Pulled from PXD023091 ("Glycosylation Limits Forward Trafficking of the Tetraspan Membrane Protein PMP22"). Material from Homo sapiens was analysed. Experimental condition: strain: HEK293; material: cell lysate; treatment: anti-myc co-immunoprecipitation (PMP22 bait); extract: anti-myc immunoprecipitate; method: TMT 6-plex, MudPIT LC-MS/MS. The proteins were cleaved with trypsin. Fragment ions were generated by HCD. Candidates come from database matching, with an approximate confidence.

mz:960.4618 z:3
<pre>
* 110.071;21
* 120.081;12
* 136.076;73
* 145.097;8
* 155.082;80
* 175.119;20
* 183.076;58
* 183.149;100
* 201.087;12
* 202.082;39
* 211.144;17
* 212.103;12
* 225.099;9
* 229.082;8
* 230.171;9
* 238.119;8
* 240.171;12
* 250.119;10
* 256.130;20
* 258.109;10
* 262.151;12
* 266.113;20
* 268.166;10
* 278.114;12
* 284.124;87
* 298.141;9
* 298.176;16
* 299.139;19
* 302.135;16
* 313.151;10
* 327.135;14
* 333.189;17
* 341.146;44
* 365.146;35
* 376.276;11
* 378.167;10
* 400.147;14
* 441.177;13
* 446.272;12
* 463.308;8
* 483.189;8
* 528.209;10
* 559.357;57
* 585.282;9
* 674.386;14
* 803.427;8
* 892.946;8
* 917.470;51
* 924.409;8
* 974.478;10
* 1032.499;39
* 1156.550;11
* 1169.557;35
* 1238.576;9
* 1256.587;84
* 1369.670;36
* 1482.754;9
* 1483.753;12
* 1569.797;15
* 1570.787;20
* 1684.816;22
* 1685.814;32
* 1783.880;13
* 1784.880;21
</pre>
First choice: [Acetyl]-SATGPISNYYVDSLISHDNEDLLASR
Estimated confidence: 99%
Mass error: +0.5 ppm
Share of listed intensity explained: 87%
Cleavages seen: 18 of 25
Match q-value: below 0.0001
Protein match: Homeobox protein Hox-C9 (HOXC9, P31274)
Taxon: Homo sapiens
Observed mass: 2878.364 Da
Residues the ladder does not order: S1-A2, G4-Y10
Identified fragments: 110.071 (imm(H)), 136.076 (imm(Y)), 155.082 (int(GP)), 175.119 (y1), 183.076 (b2-H2O), 183.149 (int(PI-CO)), 201.087 (b2), 202.082 (int(SN)), 211.144 (int(PI)), 225.099 (int(SH)), 238.119 (int(TGP-H2O)), 250.119 (int(NY-CO)), 256.130 (int(TGP)), 262.151 (y2), 268.166 (int(GPI)), 278.114 (int(NY)), 284.124 (b3-H2O), 298.176 (int(PIS)), 299.139 (int(YY-CO)), 302.135 (b3), 327.135 (int(YY)), 333.189 (y3), 341.146 (b4-H2O), 365.146 (int(SNY)), 378.167 (int(YVD)), 441.177 (int(NYY)), 446.272 (y4), 528.209 (int(SNYY)), 559.357 (y5), 585.282 (y10++), 674.386 (y6), 803.427 (y7), 917.470 (y8), 1032.499 (y9), 1169.557 (y10), 1238.576 (y11-H2O), 1256.587 (y11), 1369.670 (y12), 1482.754 (y13), 1483.753 (y13 isotope), 1569.797 (y14), 1570.787 (y14 isotope), 1684.816 (y15), 1685.814 (y15 isotope), 1783.880 (y16), 1784.880 (y16 isotope)